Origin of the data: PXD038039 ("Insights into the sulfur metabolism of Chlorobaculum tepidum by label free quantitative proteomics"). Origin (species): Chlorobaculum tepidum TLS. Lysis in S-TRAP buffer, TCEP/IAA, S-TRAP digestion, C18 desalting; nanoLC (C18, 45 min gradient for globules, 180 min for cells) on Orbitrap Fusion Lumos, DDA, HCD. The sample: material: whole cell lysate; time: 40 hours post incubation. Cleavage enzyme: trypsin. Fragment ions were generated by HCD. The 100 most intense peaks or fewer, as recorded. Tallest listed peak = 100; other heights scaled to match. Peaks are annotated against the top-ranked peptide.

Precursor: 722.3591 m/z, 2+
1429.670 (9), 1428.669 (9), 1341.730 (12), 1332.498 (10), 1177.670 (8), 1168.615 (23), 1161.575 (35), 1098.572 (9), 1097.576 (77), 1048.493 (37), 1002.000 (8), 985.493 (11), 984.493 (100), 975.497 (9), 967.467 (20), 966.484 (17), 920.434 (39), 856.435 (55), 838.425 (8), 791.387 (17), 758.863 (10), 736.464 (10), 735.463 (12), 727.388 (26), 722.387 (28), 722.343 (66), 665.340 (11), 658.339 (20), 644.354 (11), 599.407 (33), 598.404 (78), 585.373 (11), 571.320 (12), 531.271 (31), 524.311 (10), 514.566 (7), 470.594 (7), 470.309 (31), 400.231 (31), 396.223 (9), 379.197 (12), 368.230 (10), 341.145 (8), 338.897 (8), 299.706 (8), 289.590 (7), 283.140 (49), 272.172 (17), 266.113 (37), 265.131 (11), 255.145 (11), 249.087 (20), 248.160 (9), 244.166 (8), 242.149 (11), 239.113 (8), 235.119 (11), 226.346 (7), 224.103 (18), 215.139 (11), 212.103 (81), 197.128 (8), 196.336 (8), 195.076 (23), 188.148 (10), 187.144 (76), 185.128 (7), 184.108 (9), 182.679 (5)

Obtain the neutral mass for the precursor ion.
Neutral mass = 2 × (m/z − 1.00728) = 1442.704 Da.

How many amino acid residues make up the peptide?
Length: 13 residues.

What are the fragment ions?
184.108	a2
195.076	b2-NH3
212.103	b2
255.145	a3
265.131	b3-H2O
266.113	b3-NH3
272.172	y2
283.140	b3
368.230	a4
379.197	b4-NH3
396.223	b4
400.231	y4
531.271	y5
644.354	y6
665.340	y12++
727.388	y7-CH4SO
791.387	y7
856.435	y8-CH4SO
920.434	y8
984.493	y9-CH4SO
985.493	y9-CH4SO iso1
1048.493	y9
1097.576	y10-CH4SO
1098.572	y10-CH4SO iso1
1161.575	y10
1168.615	y11-CH4SO

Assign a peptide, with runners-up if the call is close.
NPALQEM[Oxidation]IMGAPR (near certain)

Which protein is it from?
Histidine--tRNA ligase (hisS, Q8KFT6), residues 212 to 224.

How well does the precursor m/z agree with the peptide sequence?
m/z calculated: 722.3578. Resulting error: +1.8 ppm.

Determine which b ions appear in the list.
b2, b3 and b4.

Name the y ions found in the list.
y2, y4, y5, y6, y7, y8, y9, y10 and y12.